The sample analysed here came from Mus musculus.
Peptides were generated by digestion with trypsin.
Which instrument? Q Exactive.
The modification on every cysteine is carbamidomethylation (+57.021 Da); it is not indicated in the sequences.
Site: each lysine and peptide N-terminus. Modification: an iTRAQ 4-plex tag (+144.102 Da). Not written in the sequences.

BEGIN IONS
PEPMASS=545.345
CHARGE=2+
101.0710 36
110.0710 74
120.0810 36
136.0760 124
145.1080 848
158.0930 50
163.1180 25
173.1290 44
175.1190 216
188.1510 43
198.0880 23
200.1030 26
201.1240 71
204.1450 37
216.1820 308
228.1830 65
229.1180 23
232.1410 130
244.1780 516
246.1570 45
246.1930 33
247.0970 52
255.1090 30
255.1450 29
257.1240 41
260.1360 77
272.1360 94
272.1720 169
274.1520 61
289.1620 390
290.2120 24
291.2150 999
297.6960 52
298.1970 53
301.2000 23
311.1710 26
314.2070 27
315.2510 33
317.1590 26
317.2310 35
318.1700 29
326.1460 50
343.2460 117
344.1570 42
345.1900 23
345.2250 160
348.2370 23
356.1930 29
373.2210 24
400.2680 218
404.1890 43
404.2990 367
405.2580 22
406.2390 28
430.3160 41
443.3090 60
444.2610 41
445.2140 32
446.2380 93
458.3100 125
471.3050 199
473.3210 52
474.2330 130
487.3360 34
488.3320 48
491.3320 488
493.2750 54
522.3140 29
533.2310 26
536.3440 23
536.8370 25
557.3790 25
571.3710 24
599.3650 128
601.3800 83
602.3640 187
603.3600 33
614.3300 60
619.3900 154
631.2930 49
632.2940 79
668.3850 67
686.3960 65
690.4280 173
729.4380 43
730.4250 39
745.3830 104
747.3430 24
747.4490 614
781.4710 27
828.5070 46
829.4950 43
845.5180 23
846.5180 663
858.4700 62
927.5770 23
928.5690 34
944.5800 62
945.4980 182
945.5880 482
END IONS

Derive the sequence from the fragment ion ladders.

Since the precursor at m/z 545.345 has charge 2+, its neutral mass is 1088.675 Da.

y series (read from the C-terminus; start 19.018, water plus a proton):
y1 291.2150: +272.1972 = K(+144.10)
y2 404.2990: +113.0840 = L/I
y3 491.3320: +87.0330 = S
y4 619.3900: +128.0580 = Q
y5 690.4280: +71.0380 = A
y6 747.4490: +57.0210 = G
y7 846.5180: +99.0690 = V
Beyond the last y ion, up to the whole peptide (MH+): 243.16 = V with the terminal +144.10

b ladder from the N-terminus, baseline proton = 1.007:
b1 244.1780: +243.1707 = V with the terminal +144.10
b2 343.2460: +99.0680 = V
b3 400.2680: +57.0220 = G
b4 471.3050: +71.0370 = A
b5 599.3650: +128.0600 = Q
b6 686.3960: +87.0310 = S
From the final b ion to the whole peptide (MH+ minus water): 385.28 = a gap that could be K(+144.10) + L/I

Answer: the peptide is VVGAQSLK, with calculated mass 1088.680 Da. The mass differences alone cannot distinguish L from I.

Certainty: confident, 99%
Fragment matches: 101.0710: imm(Q), 145.1080: intact tag, 173.1290: internal SL-CO, 200.1030: internal AQ, 201.1240: internal SL, 216.1820: a_1, 244.1780: b_1, 257.1240: internal GAQ, 291.2150: y_1, 315.2510: a_2, 343.2460: b_2, 344.1570: internal GAQS, 356.1930: internal VGAQ, 400.2680: b_3, 404.2990: y_2, 443.3090: a_4, 471.3050: b_4, 473.3210: y_3-H2O, 491.3320: y_3, 536.3440: p-H2O++, 536.8370: p-NH3++, 571.3710: a_5, 599.3650: b_5, 601.3800: y_4-H2O, 602.3640: y_4-NH3, 619.3900: y_4, 668.3850: b_6-H2O, 686.3960: b_6, 690.4280: y_5, 729.4380: y_6-H2O, 730.4250: y_6-NH3, 747.4490: y_6, 781.4710: b_7-H2O, 828.5070: y_7-H2O, 829.4950: y_7-NH3, 846.5180: y_7